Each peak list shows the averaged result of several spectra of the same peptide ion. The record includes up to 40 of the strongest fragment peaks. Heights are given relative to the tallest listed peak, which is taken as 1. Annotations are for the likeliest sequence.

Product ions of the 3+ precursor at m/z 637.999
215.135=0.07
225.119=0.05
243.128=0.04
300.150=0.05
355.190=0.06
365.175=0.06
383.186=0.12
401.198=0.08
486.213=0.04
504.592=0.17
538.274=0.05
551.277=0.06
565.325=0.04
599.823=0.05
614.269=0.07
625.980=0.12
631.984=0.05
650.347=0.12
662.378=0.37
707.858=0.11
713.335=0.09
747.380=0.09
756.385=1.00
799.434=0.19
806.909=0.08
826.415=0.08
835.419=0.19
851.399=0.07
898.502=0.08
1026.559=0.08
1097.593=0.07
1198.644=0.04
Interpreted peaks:
565.325: y5
662.378: y6
799.434: y7
898.502: y8
1026.559: y9
1097.593: y10
1198.644: y11
599.823: y11²⁺
650.347: y12²⁺
707.858: y13²⁺
756.385: y14²⁺
806.909: y15²⁺
538.274: y15³⁺
835.419: y16²⁺
243.128: b2
300.150: b3
401.198: b4
747.380: y14-H2O²⁺
826.415: y16-H2O²⁺
225.119: b2-H2O
383.186: b4-H2O
215.135: a2
631.984: precursor-H2O³⁺
486.213: internal PDTTA
614.269: internal PDTTAQ
Proposed sequence: ELGTPDTTAQVHPGLFTK
Confidence in the match: confident
Modified residues: none
Elemental formula: C85H134N22O28
Theoretical neutral mass: 1910.9738 Da
Explained intensity: 84%
Source protein: D-amino-acid oxidase (DAO, C0PBF8)
Species: Zea mays
Residues the ladder does not order: E1-L2, G14-K18

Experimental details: Organism: Zea mays. Spectra were acquired by CID fragmentation.